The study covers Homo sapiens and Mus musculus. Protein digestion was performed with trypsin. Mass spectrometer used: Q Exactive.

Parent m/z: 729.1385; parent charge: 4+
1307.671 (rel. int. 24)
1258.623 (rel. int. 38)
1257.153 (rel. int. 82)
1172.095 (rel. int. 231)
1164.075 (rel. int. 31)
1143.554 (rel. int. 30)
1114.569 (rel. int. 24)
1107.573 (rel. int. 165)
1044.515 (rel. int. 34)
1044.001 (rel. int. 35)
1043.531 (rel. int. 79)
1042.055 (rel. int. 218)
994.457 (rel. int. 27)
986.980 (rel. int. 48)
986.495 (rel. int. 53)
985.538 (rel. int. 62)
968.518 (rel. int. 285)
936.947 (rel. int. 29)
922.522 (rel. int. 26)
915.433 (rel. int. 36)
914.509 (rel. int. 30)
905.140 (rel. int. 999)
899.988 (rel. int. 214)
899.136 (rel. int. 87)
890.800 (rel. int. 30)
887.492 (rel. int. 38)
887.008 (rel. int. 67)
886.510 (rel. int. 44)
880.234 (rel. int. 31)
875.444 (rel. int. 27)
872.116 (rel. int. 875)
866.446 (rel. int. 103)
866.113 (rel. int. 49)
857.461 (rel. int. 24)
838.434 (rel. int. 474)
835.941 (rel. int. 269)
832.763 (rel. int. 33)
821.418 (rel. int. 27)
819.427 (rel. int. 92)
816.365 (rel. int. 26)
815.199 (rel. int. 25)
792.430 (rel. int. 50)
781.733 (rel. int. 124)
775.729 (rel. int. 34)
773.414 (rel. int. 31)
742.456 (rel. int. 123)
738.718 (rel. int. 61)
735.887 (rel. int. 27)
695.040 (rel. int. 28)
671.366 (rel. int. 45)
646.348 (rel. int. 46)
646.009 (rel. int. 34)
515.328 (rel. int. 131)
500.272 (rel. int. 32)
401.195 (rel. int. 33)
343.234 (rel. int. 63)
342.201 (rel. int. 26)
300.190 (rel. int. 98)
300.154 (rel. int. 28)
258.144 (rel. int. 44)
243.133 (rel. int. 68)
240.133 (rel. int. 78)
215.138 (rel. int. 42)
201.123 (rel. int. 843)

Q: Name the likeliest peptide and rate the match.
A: TVVTGIEMFHKSLERAEAGDNLGALVR
Confidence: 0.99

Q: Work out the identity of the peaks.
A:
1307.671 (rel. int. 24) y24(2+)
1258.623 (rel. int. 38) ?
1257.153 (rel. int. 82) y23(2+)
1172.095 (rel. int. 231) y21(2+)
1164.075 (rel. int. 31) ?
1143.554 (rel. int. 30) b21(2+)
1114.569 (rel. int. 24) ?
1107.573 (rel. int. 165) y20(2+)
1044.515 (rel. int. 34) ?
1044.001 (rel. int. 35) ?
1043.531 (rel. int. 79) ?
1042.055 (rel. int. 218) y19(2+)
994.457 (rel. int. 27) ?
986.980 (rel. int. 48) ?
986.495 (rel. int. 53) ?
985.538 (rel. int. 62) y10
968.518 (rel. int. 285) y18(2+)
936.947 (rel. int. 29) ?
922.522 (rel. int. 26) ?
915.433 (rel. int. 36) ?
914.509 (rel. int. 30) y9
905.140 (rel. int. 999) y25(3+)
899.988 (rel. int. 214) y17(2+)
899.136 (rel. int. 87) ?
890.800 (rel. int. 30) ?
887.492 (rel. int. 38) ?
887.008 (rel. int. 67) ?
886.510 (rel. int. 44) ?
880.234 (rel. int. 31) ?
875.444 (rel. int. 27) ?
872.116 (rel. int. 875) y24(3+)
866.446 (rel. int. 103) ?
866.113 (rel. int. 49) ?
857.461 (rel. int. 24) ?
838.434 (rel. int. 474) y23(3+)
835.941 (rel. int. 269) y16(2+)
832.763 (rel. int. 33) ?
821.418 (rel. int. 27) ?
819.427 (rel. int. 92) ?
816.365 (rel. int. 26) ?
815.199 (rel. int. 25) ?
792.430 (rel. int. 50) y15(2+)
781.733 (rel. int. 124) y21(3+)
775.729 (rel. int. 34) ?
773.414 (rel. int. 31) ?
742.456 (rel. int. 123) y7
738.718 (rel. int. 61) y20(3+)
735.887 (rel. int. 27) y14(2+)
695.040 (rel. int. 28) y19(3+)
671.366 (rel. int. 45) y13(2+)
646.348 (rel. int. 46) y18(3+) 13C
646.009 (rel. int. 34) y18(3+)
515.328 (rel. int. 131) y5
500.272 (rel. int. 32) ?
401.195 (rel. int. 33) ?
343.234 (rel. int. 63) ?
342.201 (rel. int. 26) ?
300.190 (rel. int. 98) b3
300.154 (rel. int. 28) internal GIE
258.144 (rel. int. 44) internal VTG
243.133 (rel. int. 68) internal IE
240.133 (rel. int. 78) internal VTG-18
215.138 (rel. int. 42) internal IE-28
201.123 (rel. int. 843) b2

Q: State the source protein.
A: Elongation factor Tu, mitochondrial (TUFM, P49411, Homo sapiens), residues 304 to 330; the same sequence is also encoded elsewhere (other genes: 1).

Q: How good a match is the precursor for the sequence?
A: Calc. m/z 729.1367, error +2.4 ppm.

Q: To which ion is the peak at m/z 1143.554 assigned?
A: What appears at m/z 1143.554 is b21(2+), namely the first 21 residues (TVVTGIEMFHKSLERAEAGDN), charge 2+.

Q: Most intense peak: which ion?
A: The ion at m/z 905.140 is y25(3+), corresponding to the last 25 residues (VTGIEMFHKSLERAEAGDNLGALVR), charge 3+.